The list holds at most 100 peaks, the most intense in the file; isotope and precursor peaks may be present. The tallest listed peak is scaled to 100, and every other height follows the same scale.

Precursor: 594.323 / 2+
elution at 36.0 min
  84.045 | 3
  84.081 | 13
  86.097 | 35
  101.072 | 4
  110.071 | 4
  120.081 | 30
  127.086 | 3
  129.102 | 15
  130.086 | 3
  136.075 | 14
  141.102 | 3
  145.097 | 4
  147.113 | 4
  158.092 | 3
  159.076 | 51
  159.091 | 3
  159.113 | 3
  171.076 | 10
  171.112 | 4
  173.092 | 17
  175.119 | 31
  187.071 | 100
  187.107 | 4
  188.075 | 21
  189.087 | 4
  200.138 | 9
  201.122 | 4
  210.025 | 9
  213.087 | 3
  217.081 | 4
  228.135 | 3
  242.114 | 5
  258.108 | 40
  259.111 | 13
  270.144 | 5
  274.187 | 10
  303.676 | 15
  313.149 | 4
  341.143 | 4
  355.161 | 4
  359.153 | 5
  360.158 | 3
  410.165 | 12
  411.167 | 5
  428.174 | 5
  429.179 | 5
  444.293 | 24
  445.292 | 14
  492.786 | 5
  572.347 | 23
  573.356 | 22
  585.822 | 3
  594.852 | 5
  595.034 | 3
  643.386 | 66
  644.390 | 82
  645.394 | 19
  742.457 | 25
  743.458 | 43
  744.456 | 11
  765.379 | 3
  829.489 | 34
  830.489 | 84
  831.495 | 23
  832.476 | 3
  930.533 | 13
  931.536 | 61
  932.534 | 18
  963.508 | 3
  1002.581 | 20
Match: DAATSVAQGLVR
Confidence: secure, 99%
PTMs: none
Elemental formula: C49H86N16O18
Backbone bonds with an ion: 9 of 11
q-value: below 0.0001
Fragment annotation:
175.12: y1+
274.19: y2+
444.29: y4+
572.35: y5+
643.39: y6+
742.46: y7+
829.49: y8+
930.53: y9+
187.07: b2+
258.11: b3+
359.15: b4+
158.09: y1-NH3+
341.14: b4-H2O+
428.17: b5-H2O+
159.08: a2+
145.10: int(AT-CO)
159.11: int(SV-CO)
171.08: int(TS-H2O)
171.11: int(VA)
173.09: int(AT)
187.11: int(SV)
189.09: int(TS)
84.05: immonium Q-NH3
86.10: immonium L/I
101.07: immonium Q
188.08: b2+ isotope
259.11: b3+ isotope
445.29: y4+ isotope

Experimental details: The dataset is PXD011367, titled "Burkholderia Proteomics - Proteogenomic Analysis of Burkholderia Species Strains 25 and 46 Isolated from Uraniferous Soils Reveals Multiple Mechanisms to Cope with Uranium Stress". Sample from Burkholderia sp. H5.7(2011). Peptides were generated by digestion with trypsin. Instrument: Q Exactive.